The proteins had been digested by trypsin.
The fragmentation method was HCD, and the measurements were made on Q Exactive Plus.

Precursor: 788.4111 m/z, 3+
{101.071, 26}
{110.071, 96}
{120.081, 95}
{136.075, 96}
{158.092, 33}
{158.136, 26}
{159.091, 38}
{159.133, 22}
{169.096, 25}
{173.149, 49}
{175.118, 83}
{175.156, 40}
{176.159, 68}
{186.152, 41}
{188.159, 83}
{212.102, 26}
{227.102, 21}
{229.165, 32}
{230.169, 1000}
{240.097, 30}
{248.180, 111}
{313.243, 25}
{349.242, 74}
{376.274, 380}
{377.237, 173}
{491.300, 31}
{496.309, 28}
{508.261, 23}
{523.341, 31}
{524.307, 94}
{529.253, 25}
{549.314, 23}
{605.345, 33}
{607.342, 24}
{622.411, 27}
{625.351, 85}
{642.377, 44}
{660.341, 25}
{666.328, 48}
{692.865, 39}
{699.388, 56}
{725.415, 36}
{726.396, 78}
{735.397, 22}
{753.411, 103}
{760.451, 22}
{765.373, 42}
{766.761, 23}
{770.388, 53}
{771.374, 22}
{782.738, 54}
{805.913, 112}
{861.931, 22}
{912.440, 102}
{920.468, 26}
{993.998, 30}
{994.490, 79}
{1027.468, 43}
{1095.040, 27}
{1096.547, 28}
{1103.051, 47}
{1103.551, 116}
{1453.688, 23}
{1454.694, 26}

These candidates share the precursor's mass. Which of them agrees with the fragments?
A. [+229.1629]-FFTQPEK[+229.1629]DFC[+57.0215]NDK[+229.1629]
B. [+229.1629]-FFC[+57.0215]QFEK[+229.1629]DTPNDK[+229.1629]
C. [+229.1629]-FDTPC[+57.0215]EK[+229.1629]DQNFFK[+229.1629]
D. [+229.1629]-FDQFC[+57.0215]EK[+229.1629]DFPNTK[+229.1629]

[+229.1629]-FFTQPEK[+229.1629]DFC[+57.0215]NDK[+229.1629], listed as A.

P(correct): 99%
Peak labels: y1 at 376.274, y2 at 491.300, y3 at 605.345, y4 at 765.373, y5 at 912.440, y6 at 1027.468, y7^2 at 692.865, y9^2 at 805.913, y11^2 at 920.468, y12^2 at 993.998, b1 at 377.237, b2 at 524.307, b3 at 625.351, b4 at 753.411, b8^2 at 726.396, b12^2 at 994.490, b3-H2O at 607.342, b4-H2O at 735.397, a1 at 349.242, a2 at 496.309, a4 at 725.415, parent-NH3^3 at 782.738, internal PEK[+229.1629]D at 699.388, imm(Q) at 101.071, imm(F) at 120.081, whole tag at 230.169